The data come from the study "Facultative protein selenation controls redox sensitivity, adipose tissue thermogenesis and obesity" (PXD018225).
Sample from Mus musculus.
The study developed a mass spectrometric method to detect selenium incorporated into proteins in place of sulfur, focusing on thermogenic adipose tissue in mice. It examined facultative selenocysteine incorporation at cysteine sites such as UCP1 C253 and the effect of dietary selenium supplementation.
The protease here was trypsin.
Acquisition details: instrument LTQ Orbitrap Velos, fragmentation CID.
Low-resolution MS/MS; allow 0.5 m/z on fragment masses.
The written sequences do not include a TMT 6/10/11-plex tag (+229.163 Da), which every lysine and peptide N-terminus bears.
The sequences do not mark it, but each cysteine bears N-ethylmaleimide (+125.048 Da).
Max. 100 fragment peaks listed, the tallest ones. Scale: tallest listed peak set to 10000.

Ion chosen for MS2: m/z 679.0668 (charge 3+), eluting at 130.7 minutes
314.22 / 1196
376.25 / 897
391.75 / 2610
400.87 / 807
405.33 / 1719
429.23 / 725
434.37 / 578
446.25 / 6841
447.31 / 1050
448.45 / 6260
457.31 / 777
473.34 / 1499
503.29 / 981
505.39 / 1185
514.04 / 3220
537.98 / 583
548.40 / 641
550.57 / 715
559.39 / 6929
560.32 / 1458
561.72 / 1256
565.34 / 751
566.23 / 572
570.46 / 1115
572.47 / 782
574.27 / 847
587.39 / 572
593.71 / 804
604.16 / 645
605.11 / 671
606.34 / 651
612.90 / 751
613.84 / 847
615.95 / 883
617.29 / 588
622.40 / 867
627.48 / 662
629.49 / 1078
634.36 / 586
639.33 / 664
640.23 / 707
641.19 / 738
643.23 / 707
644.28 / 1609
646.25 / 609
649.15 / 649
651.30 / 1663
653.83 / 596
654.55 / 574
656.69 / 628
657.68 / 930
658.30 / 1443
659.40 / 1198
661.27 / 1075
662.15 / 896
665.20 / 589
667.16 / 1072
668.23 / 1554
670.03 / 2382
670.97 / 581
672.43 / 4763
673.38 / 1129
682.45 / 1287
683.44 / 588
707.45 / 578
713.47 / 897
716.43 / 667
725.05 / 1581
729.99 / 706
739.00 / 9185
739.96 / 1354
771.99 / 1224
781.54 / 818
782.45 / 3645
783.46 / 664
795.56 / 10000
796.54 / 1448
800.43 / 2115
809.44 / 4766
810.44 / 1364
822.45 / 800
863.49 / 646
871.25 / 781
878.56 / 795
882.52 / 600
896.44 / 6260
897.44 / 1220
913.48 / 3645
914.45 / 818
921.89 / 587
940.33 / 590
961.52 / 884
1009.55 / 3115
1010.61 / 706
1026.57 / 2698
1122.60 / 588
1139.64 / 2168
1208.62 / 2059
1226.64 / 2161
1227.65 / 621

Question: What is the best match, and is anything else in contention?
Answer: {"GESPLSLLLSHLLPSSR": "99%"}

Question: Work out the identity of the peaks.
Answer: y7^2+ (405.33); y4 (446.25); y4 isotope (447.31); b3 (503.29); y9^2+ (505.39); b8^2+ (514.04); y5 (559.39); y5 isotope (560.32); b9^2+ (570.46); b10^2+ (613.84); y6 (672.43); y6 isotope (673.38); b11^2+ (682.45); b5 (713.47); b12^2+ (739.00); b6-H2O (782.45); b6-H2O isotope (783.46); b13^2+ (795.56); b6 (800.43); y7 (809.44); y8 (896.44); y8 isotope (897.44); b7 (913.48); b7 isotope (914.45); y9 (1009.55); y9 isotope (1010.61); b8 (1026.57); y10 (1122.60); b9 (1139.64); b10 (1226.64); b10 isotope (1227.65)

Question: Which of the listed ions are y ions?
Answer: y4, y5, y6, y7, y8, y9 and y10.

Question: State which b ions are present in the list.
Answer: b3, b5, b6, b7, b8, b9, b10, b11, b12 and b13.

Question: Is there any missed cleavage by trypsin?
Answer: No missed cleavages.

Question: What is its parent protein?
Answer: Anion exchange protein (Slc4a7, J9RV59), residues 279 to 295.